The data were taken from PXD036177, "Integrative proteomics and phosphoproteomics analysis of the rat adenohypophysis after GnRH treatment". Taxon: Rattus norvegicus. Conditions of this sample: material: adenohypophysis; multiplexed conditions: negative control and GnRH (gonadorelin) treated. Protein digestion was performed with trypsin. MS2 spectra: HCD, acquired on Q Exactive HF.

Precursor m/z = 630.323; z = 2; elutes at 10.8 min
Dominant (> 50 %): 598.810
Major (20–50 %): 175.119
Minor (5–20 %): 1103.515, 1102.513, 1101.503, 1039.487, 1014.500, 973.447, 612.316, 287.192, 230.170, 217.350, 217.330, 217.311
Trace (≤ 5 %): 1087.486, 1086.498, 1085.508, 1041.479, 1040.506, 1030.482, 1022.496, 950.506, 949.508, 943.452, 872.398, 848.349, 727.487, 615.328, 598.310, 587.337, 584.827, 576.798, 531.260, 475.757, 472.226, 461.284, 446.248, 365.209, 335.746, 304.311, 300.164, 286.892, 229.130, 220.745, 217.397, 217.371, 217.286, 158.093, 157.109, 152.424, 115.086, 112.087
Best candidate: [TMT6plex]-GPSSGPC[Carbamidomethyl]AAAR
Reliability: 0.99
Mods: a TMT 6/10/11-plex tag on the N-terminus and carbamidomethylation on C7
Chemical formula: C48[13C]4H87N16[15N]O17S
Monoisotopic mass: 1258.6291 Da
Matched intensity: 28%
Cleavages seen: 6 of 10
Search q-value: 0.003
Source protein: Phosphatidylinositol 3,4,5-trisphosphate-dependent Rac exchanger 1 protein (Prex1, A0A8I6GLR6)
Protein positions: 26-36
Observed mass: 1258.631 Da
Residues the ladder does not order: P2-G5, P6-C7
Labelled peaks:
175.119  y1
973.447  y10
287.192  b1
615.328  b5
872.398  b7
943.452  b8
1014.500  b9
1085.508  b10
157.109  y1-H2O
158.093  y1-NH3
229.130  y2-NH3
300.164  y3-NH3
587.337  a5
112.087  Imm-R-NH3
230.170  whole tag